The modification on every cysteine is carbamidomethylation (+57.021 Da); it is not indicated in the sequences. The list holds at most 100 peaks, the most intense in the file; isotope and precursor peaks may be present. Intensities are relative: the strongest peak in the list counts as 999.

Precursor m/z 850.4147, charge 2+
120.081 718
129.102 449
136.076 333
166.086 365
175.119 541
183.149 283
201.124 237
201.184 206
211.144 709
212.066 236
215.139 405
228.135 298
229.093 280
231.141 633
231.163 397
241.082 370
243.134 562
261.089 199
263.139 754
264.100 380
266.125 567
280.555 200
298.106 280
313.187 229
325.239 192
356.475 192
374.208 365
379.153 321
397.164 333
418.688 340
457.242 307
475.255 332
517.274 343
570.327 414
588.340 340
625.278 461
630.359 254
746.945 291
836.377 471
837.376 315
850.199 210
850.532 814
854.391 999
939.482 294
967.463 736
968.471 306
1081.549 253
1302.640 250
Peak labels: y2 (264.100); b2 (266.125); b3-H2O (379.153); b3 (397.164); b7-H2O++ (418.688); b5 (625.278); b7-H2O (836.377); b7-H2O isotope (837.376); b7 (854.391); b8 (967.463); b8 isotope (968.471)
Ranking: {"HQMLDQTLLELNNM": "highly likely"}
PTMs: none | Formula: C71H118N20O24S2 | Precursor mass error: +4.7 ppm | Share of listed intensity explained: 28% | Bonds covered: 6 of 13 | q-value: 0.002 | Order not fixed by the main ion series: H1-Q2, L4-D5, Q6-T7, L9-N12, N13-M14

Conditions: Source species: Homo sapiens. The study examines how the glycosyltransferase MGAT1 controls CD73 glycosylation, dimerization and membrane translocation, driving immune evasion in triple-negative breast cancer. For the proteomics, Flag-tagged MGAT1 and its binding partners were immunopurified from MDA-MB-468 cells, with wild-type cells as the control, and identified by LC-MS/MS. The sample: strain: MDA-MB-468; material: cell lysate; extract: anti-Flag immunopurification, on-bead digest. Enzyme: trypsin. Instrument: Q Exactive Plus (fragmentation by HCD).